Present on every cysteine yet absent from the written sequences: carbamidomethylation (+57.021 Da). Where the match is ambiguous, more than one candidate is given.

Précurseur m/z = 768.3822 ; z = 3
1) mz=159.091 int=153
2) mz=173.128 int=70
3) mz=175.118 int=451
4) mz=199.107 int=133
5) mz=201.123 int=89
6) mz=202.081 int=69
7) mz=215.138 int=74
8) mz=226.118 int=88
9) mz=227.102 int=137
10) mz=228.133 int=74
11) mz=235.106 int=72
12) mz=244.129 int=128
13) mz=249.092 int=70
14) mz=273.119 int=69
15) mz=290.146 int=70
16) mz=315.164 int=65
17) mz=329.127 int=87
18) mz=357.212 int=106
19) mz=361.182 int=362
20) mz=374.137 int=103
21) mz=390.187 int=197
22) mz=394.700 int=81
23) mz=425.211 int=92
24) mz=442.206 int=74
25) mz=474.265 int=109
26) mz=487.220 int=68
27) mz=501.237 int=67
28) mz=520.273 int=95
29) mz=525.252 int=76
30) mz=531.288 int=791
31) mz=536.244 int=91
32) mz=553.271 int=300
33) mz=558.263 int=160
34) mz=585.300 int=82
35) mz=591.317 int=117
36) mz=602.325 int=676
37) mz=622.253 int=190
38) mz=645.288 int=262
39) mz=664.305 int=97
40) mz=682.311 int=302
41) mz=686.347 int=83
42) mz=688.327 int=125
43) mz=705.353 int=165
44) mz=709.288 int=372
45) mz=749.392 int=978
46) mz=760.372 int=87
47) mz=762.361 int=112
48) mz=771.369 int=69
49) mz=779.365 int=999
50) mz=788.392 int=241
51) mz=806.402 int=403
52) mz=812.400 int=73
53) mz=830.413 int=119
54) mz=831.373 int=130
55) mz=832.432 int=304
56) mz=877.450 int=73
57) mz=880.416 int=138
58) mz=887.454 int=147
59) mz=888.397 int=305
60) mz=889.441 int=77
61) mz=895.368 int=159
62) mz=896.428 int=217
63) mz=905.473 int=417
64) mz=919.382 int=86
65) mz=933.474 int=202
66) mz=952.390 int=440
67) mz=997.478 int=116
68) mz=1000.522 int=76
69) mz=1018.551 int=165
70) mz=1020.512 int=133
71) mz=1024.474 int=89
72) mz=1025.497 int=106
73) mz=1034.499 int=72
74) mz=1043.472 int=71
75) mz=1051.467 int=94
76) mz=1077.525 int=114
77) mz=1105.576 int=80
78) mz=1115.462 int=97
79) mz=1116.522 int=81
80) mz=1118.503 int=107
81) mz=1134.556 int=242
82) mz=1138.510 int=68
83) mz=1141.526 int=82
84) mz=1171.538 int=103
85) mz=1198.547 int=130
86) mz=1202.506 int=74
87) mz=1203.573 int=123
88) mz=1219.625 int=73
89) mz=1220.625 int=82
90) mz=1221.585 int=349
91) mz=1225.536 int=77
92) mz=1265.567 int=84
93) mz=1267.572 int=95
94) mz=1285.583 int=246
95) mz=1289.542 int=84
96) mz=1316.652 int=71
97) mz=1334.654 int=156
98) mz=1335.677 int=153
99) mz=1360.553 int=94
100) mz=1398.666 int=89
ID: KDLYANTVLSGGSTM(+15.99)FAGIADR - confident
Formula: C99H159N27O34S; Calculated monoisotopic mass: 2302.1263 Da; Backbone bonds with an ion: 20 of 21; Source protein: Actin (MEDL_48047, A0A8S3TVQ9); Location: 292-313; Species: Mytilus edulis; Precursor neutral mass: 2302.125 Da; Residues whose order the peaks leave open: K1-D2
Explained peaks: 173.128 = internal TV-CO, 175.118 = y1, 201.123 = internal TV, 202.081 = internal SGG, 226.118 = b2-H2O, 227.102 = b2-NH3, 235.106 = internal YA, 244.129 = b2, 249.092 = internal TM(+15.99), 273.119 = y2-NH3, 290.146 = y2, 315.164 = internal NTV, 357.212 = b3, 361.182 = y3, 394.700 = b7-H2O^2, 474.265 = y4, 520.273 = b4, 531.288 = y5, 585.300 = y6-NH3, 591.317 = b5, 602.325 = y6, 688.327 = b6-NH3, 705.353 = b6, 749.392 = y7, 788.392 = b7-H2O, 806.402 = b7, 832.432 = y8-CH4SO, 887.454 = b8-H2O, 896.428 = y8, 905.473 = b8, 933.474 = y9-CH4SO, 997.478 = y9, 1018.551 = b9, 1020.512 = y10-CH4SO, 1077.525 = y11-CH4SO, 1105.576 = b10, 1134.556 = y12-CH4SO, 1141.526 = y11, 1198.547 = y12, 1219.625 = b12, 1220.625 = b12 isotope, 1221.585 = y13-CH4SO, 1267.572 = y13-H2O, 1285.583 = y13, 1398.666 = y14

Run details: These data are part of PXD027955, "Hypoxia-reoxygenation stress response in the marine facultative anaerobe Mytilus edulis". The sample was sourced from Mytilus edulis. Sample conditions: material: digestive gland mitochondria; extract: phosphoprotein enrichment; treatment: normoxic control. The digesting enzyme was trypsin. Tandem mass spectra were obtained on Q Exactive.